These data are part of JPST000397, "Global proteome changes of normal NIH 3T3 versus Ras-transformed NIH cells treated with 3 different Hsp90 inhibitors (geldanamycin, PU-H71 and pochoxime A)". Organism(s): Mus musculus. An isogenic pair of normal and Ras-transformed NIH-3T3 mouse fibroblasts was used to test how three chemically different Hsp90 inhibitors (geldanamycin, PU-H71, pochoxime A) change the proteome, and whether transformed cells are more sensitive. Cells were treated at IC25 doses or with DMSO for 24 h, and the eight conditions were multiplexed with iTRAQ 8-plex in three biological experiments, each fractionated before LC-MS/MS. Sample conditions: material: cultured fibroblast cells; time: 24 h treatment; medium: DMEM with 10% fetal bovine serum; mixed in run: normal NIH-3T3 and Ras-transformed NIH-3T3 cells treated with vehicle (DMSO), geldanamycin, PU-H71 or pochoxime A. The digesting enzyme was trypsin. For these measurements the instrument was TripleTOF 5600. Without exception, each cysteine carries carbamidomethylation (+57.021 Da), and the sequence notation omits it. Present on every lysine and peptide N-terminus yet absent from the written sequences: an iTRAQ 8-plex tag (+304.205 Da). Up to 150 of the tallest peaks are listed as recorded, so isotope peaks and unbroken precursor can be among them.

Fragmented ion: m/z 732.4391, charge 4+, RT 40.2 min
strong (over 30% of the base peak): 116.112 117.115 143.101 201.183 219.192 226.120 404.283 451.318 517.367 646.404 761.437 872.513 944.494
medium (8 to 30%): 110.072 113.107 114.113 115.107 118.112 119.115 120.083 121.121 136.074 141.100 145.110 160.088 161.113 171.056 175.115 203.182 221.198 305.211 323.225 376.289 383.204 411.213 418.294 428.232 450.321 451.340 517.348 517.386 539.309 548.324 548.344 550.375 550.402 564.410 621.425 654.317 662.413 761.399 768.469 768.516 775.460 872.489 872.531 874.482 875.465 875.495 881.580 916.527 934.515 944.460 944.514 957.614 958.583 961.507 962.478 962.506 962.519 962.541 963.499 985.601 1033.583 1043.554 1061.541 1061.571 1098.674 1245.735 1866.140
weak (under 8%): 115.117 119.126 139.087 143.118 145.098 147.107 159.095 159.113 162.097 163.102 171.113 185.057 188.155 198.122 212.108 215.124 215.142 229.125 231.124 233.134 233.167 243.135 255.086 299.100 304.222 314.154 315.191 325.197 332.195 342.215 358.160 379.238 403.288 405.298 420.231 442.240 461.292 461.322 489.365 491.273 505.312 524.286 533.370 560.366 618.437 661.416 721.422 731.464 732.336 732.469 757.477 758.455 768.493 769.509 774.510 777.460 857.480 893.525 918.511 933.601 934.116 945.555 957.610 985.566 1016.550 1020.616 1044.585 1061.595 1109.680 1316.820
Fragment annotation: 451.318 y1 +K, 621.425 y3 +AV, 768.493 y4 +F, 881.580 y5 +I, 1109.680 y7 +DI, 1866.140 y11, 933.601 y11²⁺, 404.283 b1 +V, 517.367 b2 +L, 646.404 b3 +E, 761.437 b4 +D, 875.465 b5 +N, 1061.571 b7 +SV, 533.370 y2-NH3, 857.480 b5-H2O, 944.494 b6-H2O, 1043.554 b7-H2O, 376.289 a1, 489.365 a2, 1033.583 a7, 332.195 int(IFA), 358.160 int(LED), 661.416 int(KDI), 775.460 int(QVKD), 872.513 int(PQVKD), 985.601 int(PQVKDI), 305.211 whole tag, 113.107 reporter, 114.113 reporter, 115.107 reporter, 115.117 reporter, 116.112 reporter, 117.115 reporter, 118.112 reporter, 119.115 reporter, 121.121 reporter
Peptide call: VLEDNSVPQVKDIIFAVK 0.99
Formula: C113[13C]21H224N31[15N]3O37
Monoisotopic mass: 2925.7307 Da
Error: -1.2 ppm
Matched intensity: 40%
Bond coverage: 11 of 17
Organism: Mus musculus
Observed mass: 2925.727 Da
Order not fixed by the main ion series: S6-V7, P8-K11, D12-I13, A16-V17